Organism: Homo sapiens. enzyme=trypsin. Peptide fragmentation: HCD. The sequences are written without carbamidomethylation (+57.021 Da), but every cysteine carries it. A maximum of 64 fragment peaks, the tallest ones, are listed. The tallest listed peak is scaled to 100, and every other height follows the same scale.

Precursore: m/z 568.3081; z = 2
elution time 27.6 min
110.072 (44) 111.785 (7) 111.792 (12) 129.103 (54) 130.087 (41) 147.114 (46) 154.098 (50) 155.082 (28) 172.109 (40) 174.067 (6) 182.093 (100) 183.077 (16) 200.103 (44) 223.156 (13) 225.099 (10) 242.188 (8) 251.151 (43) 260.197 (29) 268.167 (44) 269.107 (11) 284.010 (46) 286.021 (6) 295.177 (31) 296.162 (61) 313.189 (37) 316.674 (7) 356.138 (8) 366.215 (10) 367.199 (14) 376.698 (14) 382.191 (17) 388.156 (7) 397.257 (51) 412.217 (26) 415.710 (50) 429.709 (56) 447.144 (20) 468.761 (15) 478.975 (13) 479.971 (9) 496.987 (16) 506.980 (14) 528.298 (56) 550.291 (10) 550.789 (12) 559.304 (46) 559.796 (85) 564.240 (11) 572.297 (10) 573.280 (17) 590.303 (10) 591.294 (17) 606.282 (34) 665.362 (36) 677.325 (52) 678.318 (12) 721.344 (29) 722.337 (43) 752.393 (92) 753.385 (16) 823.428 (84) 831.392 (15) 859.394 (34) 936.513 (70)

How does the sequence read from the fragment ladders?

The 2+ precursor ion, m/z 568.3081, has neutral mass 1134.602 Da.

In the y series, reading runs from the C-terminus and begins at water plus a proton (19.018):
y1 147.114: +128.096 = K
y2 260.197: +113.083 = L/I
y3 397.257: +137.060 = H
y4 528.298: +131.041 = M
y5 665.362: +137.064 = H
y6 752.393: +87.031 = S
y7 823.428: +71.035 = A
y8 936.513: +113.085 = L/I
From the final y ion to the full peptide (MH+): 199.10 = a gap that may be A + Q (this step gives no order)

b ions in order from the N-terminus, measured from a proton (1.007):
b2 200.103: +199.096 = a gap that may be A + Q (this step gives no order)
b3 313.189: +113.086 = L/I

Partial sequence: [199.096 Da]LASHMHLK. I and L are not distinguished.

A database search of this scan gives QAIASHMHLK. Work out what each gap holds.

QA weighs 199.096, for the gap of 199.096.
Total: 1134.597 Da calculated, 1134.602 Da from the precursor.

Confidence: confident
Peak assignments: 110.07: immonium H, 129.10: y1-H2O, 130.09: y1-NH3, 147.11: y1, 172.11: a2, 182.09: b2-H2O, 183.08: b2-NH3, 200.10: b2, 223.16: HL-CO internal, 225.10: SH internal, 242.19: y2-H2O, 251.15: HL internal, 260.20: y2, 269.11: HM internal, 295.18: b3-H2O, 296.16: b3-NH3, 313.19: b3, 356.14: SHM internal, 366.22: b4-H2O, 367.20: b4-NH3, 376.70: y6^2, 382.19: MHL internal, 397.26: y3, 412.22: y7^2, 429.71: b8-H2O^2, 468.76: y8^2, 528.30: y4, 559.30: precursor-H2O^2, 559.80: precursor-NH3^2, 590.30: b6-H2O, 591.29: b6-NH3, 665.36: y5, 721.34: b7-H2O, 722.34: b7-NH3, 752.39: y6, 823.43: y7, 859.39: b8-NH3, 936.51: y8